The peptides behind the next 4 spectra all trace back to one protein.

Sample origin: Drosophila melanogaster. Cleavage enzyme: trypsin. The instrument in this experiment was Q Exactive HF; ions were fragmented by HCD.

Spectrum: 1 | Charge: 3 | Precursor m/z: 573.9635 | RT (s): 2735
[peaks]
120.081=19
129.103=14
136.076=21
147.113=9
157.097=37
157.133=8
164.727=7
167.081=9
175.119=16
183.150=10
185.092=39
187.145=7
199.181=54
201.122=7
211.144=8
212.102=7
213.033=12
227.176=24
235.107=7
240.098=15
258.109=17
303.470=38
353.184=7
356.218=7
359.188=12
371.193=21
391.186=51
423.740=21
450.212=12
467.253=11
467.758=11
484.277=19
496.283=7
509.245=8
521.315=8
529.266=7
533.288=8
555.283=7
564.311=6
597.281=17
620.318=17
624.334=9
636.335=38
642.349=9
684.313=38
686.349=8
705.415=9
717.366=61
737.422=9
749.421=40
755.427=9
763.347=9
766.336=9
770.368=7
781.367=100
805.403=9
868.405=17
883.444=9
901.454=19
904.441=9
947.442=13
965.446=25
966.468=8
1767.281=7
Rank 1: IIEQLGTPSPSFM[+15.9949]QR
Confidence: 99%
Fragment assignments:
175.12 y1
450.21 y3
597.28 y4
684.31 y5
781.37 y6
391.19 y6++
868.41 y7
965.45 y8
227.18 b2
356.22 b3
484.28 b4
755.43 b7
620.32 y5-CH4SO
717.37 y6-CH4SO
359.19 y6-CH4SO++
901.45 y8-CH4SO
947.44 y8-H2O
467.25 b4-NH3
737.42 b7-H2O
199.18 a2
157.10 int. PS-CO
167.08 int. PS-H2O
185.09 int. PS
235.11 int. SF
240.10 int. EQ-H2O
258.11 int. EQ
353.18 int. IEQ-H2O
371.19 int. IEQ
120.08 Imm-F

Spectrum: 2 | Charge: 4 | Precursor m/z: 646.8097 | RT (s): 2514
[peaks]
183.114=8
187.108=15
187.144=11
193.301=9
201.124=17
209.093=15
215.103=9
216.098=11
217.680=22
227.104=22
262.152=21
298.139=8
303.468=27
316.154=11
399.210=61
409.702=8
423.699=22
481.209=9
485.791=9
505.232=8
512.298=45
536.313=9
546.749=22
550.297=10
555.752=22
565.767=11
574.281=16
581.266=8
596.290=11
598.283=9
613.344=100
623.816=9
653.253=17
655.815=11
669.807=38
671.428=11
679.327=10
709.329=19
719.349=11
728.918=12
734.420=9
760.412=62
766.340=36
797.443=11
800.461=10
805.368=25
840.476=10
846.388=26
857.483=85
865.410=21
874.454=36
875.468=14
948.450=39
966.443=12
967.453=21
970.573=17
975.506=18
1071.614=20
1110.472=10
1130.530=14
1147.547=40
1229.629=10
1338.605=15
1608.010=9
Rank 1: [+42.0106]-TTAQHQHYTVEVGDTNFTIHSR
Confidence: 99%
Fragment assignments:
262.15 y2
399.21 y3
512.30 y4
613.34 y5
760.41 y6
874.45 y7
975.51 y8
1147.55 y10
574.28 y10++
623.82 y11++
316.15 b3
581.27 b5
709.33 b6
846.39 b7
423.70 b7++
505.23 b8++
555.75 b9++
1338.61 b11
669.81 b11++
719.35 b12++
805.37 b14++
1130.53 y10-NH3
565.77 y10-NH3++
679.33 y12-H2O++
227.10 b2-H2O
298.14 b3-H2O
546.75 b9-H2O++
596.29 b10-H2O++
183.11 int. TV-H2O
201.12 int. TV
216.10 int. TN

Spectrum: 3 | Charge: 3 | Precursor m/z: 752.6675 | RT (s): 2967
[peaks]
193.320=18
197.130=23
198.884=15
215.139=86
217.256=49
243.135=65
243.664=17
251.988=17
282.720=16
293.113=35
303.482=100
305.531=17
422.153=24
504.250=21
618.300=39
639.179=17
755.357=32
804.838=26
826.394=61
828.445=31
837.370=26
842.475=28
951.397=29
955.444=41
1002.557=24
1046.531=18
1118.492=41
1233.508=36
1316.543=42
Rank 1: ELIYEEVM[+15.9949]DYEAHNTNNR
Confidence: 99%
Fragment assignments:
504.25 y4
618.30 y5
755.36 y6
826.39 y7
955.44 y8
1118.49 y9
1233.51 y10
804.84 y13++
243.14 b2
215.14 a2
293.11 int. YE

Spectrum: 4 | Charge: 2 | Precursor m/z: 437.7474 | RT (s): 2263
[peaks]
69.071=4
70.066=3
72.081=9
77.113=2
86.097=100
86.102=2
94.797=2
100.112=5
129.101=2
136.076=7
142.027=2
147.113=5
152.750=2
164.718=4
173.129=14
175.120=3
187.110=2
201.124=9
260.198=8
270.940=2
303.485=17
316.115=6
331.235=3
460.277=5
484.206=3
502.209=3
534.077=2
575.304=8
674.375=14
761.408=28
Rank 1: ISVDEALK
Confidence: 99%
Fragment assignments:
147.11 y1
260.20 y2
331.24 y3
460.28 y4
575.30 y5
674.38 y6
761.41 y7
201.12 b2
129.10 y1-H2O
173.13 a2
187.11 int. SV
316.12 int. DEA
72.08 Imm-V
86.10 Imm-L/I

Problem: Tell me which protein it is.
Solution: Stress-activated protein kinase JNK (bsk, P92208).

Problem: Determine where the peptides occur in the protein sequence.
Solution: TTAQHQHYTVEVGDTNFTIHSR (2-23), IIEQLGTPSPSFMQR (235-249), ISVDEALK (309-316), ELIYEEVMDYEAHNTNNR (353-370).

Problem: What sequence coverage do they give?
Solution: The peptides include 63 of the 372 residues of the protein (17%).